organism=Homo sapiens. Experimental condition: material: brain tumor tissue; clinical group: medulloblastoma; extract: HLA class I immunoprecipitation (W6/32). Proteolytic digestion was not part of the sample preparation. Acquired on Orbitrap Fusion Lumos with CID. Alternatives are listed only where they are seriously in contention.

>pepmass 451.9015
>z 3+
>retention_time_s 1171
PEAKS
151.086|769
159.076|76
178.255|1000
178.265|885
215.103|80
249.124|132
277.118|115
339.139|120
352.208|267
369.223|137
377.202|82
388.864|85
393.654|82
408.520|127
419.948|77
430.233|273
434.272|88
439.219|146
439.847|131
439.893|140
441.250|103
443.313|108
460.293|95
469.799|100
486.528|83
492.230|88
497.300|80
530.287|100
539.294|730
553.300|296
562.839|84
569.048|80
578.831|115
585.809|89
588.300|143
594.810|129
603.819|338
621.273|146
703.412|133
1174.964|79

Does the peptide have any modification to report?
No, nothing to report.

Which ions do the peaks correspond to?
a2 (249.124), b2 (277.118), y3 (377.202), y4 (492.230), y9-H2O++ (530.287), y9++ (539.294), b9++ (553.300), b10-H2O++ (594.810), b10++ (603.819), y5 (621.273)

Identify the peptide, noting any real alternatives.
FEKKSLEDKTE
Probability: 0.99

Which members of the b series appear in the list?
b2, b9 and b10.